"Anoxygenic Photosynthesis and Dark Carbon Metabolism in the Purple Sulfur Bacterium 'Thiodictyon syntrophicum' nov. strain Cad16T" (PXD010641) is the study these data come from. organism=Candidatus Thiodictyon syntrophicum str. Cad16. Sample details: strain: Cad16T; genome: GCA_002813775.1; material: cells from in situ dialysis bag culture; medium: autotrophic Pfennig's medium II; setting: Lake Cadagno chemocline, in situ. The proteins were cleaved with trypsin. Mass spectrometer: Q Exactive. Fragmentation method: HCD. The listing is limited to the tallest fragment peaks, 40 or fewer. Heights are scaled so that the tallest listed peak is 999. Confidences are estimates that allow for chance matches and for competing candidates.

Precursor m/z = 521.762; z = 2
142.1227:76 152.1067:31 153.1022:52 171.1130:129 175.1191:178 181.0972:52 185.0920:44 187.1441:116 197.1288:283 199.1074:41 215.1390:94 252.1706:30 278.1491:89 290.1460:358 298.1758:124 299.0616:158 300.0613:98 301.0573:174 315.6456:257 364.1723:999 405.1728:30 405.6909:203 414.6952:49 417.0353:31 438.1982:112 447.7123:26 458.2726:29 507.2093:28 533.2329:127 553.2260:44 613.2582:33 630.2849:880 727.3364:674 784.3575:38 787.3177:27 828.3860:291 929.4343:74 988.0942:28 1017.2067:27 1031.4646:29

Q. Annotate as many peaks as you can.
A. 175.12 is y1 +R, 290.15 is y2 +D, 405.17 is y3 +D, 533.23 is y4 +Q, 630.28 is y5 +P, 315.65 is y5^2, 727.34 is y6 +P, 364.17 is y6^2, 828.39 is y7 +T, 414.70 is y7^2, 929.43 is y8 +T, 215.14 is b2 +LT, 613.26 is y5-NH3, 405.69 is y7-H2O^2, 197.13 is b2-H2O, 298.18 is b3-H2O, 187.14 is a2, 171.11 is TP-CO internal, 181.10 is TP-H2O internal, 199.11 is TP internal, 438.20 is PPQD internal, 553.23 is PPQDD internal

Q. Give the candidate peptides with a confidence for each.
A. LTTPPQDDR - firm, 99%

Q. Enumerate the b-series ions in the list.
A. b2.

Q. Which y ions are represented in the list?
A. y1, y2, y3, y4, y5, y6, y7 and y8.

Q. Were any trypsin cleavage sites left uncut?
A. Zero missed sites.

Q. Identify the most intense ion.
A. The ion observed at m/z 364.1723 is y6^2. It represents the last 6 residues (PPQDDR), charge 2+.